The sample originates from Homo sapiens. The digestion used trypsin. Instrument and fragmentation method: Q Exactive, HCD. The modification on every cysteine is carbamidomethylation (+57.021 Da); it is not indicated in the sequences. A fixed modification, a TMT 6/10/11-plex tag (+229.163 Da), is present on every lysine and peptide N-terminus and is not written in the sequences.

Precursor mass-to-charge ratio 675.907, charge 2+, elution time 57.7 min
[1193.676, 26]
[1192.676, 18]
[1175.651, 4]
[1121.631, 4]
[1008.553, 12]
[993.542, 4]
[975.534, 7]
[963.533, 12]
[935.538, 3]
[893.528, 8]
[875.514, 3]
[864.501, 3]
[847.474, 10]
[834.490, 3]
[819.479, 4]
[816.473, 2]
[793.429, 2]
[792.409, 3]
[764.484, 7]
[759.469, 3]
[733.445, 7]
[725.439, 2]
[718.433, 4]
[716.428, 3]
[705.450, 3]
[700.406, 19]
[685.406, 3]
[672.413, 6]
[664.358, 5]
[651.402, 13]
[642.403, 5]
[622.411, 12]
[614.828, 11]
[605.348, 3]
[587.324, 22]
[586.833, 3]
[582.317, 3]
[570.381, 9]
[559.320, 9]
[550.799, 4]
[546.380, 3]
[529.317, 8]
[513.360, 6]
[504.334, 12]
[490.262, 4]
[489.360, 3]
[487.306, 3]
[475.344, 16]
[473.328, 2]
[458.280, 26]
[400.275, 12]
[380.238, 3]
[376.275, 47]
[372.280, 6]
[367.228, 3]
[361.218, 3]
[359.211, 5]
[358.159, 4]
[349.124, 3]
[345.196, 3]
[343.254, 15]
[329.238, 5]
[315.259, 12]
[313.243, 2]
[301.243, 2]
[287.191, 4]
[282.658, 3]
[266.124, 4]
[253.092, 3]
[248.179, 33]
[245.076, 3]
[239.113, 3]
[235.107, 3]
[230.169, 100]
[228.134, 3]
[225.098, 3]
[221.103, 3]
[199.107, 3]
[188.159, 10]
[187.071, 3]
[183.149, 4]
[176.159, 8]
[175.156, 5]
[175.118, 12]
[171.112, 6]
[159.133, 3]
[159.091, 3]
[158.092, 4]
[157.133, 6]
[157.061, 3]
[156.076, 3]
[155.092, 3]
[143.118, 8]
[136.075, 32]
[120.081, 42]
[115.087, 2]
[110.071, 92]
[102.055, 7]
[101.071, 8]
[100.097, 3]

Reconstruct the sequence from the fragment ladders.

The neutral mass calculated from the precursor m/z 675.907 and charge 2+ is 1349.799 Da.

For the y series, read from the C-terminus and start from water plus a proton (19.018):
y1 376.275: +357.257 = K(+229.16)
y2 504.334: +128.059 = Q
y3 651.402: +147.068 = F
y4 764.484: +113.082 = L/I
y5 893.528: +129.044 = E
y6 1008.553: +115.025 = D
Interval from the last y ion to the full peptide (MH+): 342.25 = L/I with the terminal +229.16

b series read N-terminus first; origin at a proton (1.007):
b1 343.254: +342.247 = L/I with the terminal +229.16
b2 458.280: +115.026 = D
b3 587.324: +129.044 = E
b4 700.406: +113.082 = L/I
b5 847.474: +147.068 = F
b6 975.534: +128.060 = Q
(MH+ - H2O) less the final b ion: 357.26 = K(+229.16)

We match the spectrum to IDELFQK, calculated mass 1349.796 Da. The steps do not tell L from I, so the letters chosen there are not shown by the ladders.

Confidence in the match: confident, 99%
Fragment matches:
101.071 → imm(Q)
102.055 → imm(E)
120.081 → imm(F)
230.169 → intact tag
315.259 → a(1)
343.254 → b(1)
358.159 → int. DEL
376.275 → y(1)
458.280 → b(2)
487.306 → y(2)-NH3
504.334 → y(2)
587.324 → b(3)
651.402 → y(3)
672.413 → a(4)
700.406 → b(4)
764.484 → y(4)
819.479 → a(5)
847.474 → b(5)
875.514 → y(5)-H2O
893.528 → y(5)
975.534 → b(6)
1008.553 → y(6)